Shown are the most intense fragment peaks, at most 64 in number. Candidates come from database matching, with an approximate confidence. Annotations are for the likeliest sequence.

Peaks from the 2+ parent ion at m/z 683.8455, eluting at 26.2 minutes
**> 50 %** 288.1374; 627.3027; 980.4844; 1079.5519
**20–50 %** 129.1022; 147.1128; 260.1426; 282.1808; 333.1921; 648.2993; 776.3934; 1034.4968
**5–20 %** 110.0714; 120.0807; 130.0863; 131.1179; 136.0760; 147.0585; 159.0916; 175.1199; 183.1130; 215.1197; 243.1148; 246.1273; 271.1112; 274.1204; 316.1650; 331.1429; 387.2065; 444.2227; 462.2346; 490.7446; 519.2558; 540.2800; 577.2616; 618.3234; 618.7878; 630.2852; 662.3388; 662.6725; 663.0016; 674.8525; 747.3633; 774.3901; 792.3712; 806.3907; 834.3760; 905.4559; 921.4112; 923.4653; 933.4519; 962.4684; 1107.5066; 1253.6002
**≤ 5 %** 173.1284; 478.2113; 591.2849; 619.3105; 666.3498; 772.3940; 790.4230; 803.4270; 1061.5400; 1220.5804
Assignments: y_1 147.11; y_2 333.19; y_3 462.23; y_4 577.26; y_5 648.30; y_6 776.39; y_7 923.47; y_8 980.48; y_8++ 490.74; y_9 1079.55; y_9++ 540.28; y_10 1253.60; y_10++ 627.30; b_2 288.14; b_3 387.21; b_4 444.22; b_7 790.42; b_8 905.46; b_9 1034.50; b_10 1220.58; y_1-H2O 129.10; y_1-NH3 130.09; y_2-NH3 316.17; y_5-H2O 630.29; y_8-H2O 962.47; y_9-H2O 1061.54; y_10-NH3++ 618.79; a_2 260.14; int C(+71.04)V-CO 246.13; int C(+71.04)V 274.12; int C(+71.04)VG 331.14; int C(+71.04)VGF 478.21; imm F 120.08; imm W 159.09
Rank 1: IC(+71.04)VGFKADEWK
Probability correct: 90%
Mods: propionamide on C2; Elemental formula: C63H95N15O17S; Monoisotopic mass: 1365.6751 Da; Backbone bonds with an ion: 10 of 10; Species: Akkermansia muciniphila; Residues whose order the peaks leave open: none

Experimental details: The sample material stems from Akkermansia muciniphila ATCC BAA-835. Recorded for this sample: strain: MucT (ATCC BAA-835); material: cells; medium: basal medium; treatment: vehicle control; time: 21 h. The proteins had been digested by trypsin. Tandem mass spectra were obtained on Orbitrap Exploris 480 by means of HCD fragmentation.